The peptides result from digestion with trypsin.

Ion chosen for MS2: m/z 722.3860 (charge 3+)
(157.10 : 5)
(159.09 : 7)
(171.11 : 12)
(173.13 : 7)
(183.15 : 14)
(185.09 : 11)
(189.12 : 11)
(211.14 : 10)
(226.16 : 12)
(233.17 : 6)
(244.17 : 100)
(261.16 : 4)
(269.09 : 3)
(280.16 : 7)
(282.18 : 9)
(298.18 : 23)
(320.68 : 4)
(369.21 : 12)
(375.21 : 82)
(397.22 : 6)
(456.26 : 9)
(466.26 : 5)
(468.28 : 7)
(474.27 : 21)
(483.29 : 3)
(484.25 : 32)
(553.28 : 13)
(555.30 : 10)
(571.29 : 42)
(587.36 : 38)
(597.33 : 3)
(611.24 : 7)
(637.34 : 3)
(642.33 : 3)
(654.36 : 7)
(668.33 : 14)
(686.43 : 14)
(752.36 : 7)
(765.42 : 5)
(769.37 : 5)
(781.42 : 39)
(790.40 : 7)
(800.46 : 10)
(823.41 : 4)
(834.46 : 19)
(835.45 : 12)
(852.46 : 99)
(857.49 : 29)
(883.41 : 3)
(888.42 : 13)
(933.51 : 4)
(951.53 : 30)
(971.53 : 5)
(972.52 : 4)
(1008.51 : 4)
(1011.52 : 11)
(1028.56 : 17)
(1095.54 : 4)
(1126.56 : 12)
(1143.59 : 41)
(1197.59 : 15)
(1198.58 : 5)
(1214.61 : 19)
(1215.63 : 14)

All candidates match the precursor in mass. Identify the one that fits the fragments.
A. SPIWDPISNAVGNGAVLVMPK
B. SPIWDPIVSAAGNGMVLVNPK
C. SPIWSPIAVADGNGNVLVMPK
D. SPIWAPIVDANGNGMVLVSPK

C: SPIWSPIAVADGNGNVLVMPK. Counting the matched b and y ions gives 8 for A, 8 for B, 19 for C and 6 for D.

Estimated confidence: confident, 99%
Identified fragments:
244.17  y2
375.21  y3
474.27  y4
587.36  y5
686.43  y6
800.46  y7
857.49  y8
971.53  y9
1028.56  y10
1143.59  y11
1214.61  y12
185.09  b2
298.18  b3
484.25  b4
571.29  b5
668.33  b6
781.42  b7
852.46  b8
951.53  b9
226.16  y2-H2O
1011.52  y10-NH3
1126.56  y11-NH3
1197.59  y12-NH3
280.16  b3-H2O
553.28  b5-H2O
834.46  b8-H2O
933.51  b9-H2O
157.10  a2
171.11  int. AV
183.15  int. PI-CO
211.14  int. PI
282.18  int. PIA
369.21  int. SPIA
397.22  int. PIW
159.09  imm W